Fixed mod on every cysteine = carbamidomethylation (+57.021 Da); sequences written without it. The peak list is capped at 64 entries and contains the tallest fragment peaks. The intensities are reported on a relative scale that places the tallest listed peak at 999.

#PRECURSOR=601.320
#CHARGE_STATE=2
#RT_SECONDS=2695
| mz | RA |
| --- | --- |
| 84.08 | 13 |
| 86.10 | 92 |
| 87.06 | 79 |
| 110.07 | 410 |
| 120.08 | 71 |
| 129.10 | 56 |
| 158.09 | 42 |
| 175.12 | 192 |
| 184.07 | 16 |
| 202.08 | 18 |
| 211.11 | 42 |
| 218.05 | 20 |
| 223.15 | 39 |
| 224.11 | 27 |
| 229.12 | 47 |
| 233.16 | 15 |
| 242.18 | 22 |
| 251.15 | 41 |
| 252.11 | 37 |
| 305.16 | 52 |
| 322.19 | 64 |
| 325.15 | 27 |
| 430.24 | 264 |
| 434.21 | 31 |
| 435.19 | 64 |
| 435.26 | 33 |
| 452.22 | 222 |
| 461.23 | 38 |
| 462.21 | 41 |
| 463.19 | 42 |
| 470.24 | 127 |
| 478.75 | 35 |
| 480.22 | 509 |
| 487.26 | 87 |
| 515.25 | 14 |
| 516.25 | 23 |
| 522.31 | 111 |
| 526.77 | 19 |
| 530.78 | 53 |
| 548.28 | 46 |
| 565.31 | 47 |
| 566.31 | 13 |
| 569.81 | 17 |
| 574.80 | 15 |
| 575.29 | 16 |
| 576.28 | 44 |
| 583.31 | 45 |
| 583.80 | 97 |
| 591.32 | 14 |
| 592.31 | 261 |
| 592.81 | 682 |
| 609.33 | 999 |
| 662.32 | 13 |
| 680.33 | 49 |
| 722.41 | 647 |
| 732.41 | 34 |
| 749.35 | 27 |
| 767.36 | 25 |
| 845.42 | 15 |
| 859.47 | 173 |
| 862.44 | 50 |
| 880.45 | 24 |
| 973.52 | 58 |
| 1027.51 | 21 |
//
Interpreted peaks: 175.12 = y1 +R | 322.19 = y2 +F | 609.33 = y5 +SSL | 722.41 = y6 +I | 859.47 = y7 +H | 430.24 = y7 2+ | 973.52 = y8 +N | 487.26 = y8 2+ | 530.78 = y9 2+ +S | 229.12 = b2 +[Formyl]-LS | 480.22 = b4 +NH | 680.33 = b6 +IS | 767.36 = b7 +S | 880.45 = b8 +L | 1027.51 = b9 +F | 158.09 = y1-NH3 | 305.16 = y2-NH3 | 591.32 = y5-H2O | 478.75 = y8-NH3 2+ | 211.11 = b2-H2O | 325.15 = b3-H2O | 462.21 = b4-H2O | 463.19 = b4-NH3 | 575.29 = b5-H2O | 576.28 = b5-NH3 | 662.32 = b6-H2O | 749.35 = b7-H2O | 862.44 = b8-H2O | 452.22 = a4 | 592.31 = parent-H2O 2+ | 592.81 = parent-NH3 2+ | 184.07 = SN-H2O internal | 202.08 = SN internal | 223.15 = HI-CO internal | 224.11 = NH-CO internal | 251.15 = HI internal | 252.11 = NH internal | 86.10 = immonium L/I | 87.06 = immonium N | 110.07 = immonium H | 120.08 = immonium F
Matches:
- [Formyl]-LSNHISSLFR (highly likely, 85%)
Modified residues: formylation on the N-terminus; Chemical formula: C53H84N16O16; Share of listed intensity explained: 86%; Organism: Homo sapiens; Precursor neutral mass: 1200.625 Da

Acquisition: This sample is of Homo sapiens origin. The study asks which posttranslational modifications of G6PD depend on acetylation of lysine 403. Site-specifically acetylated, Flag-tagged G6PD (acetyl-K403, or a control variant) was expressed in HEK293T cells by genetic code expansion, co-expressed with active Fyn kinase or catalytically inactive Fyn. It was then immunoprecipitated and analysed by LC-MS/MS for modification sites. Proteolysis was carried out with trypsin. Spectra from Q Exactive, fragmentation method HCD.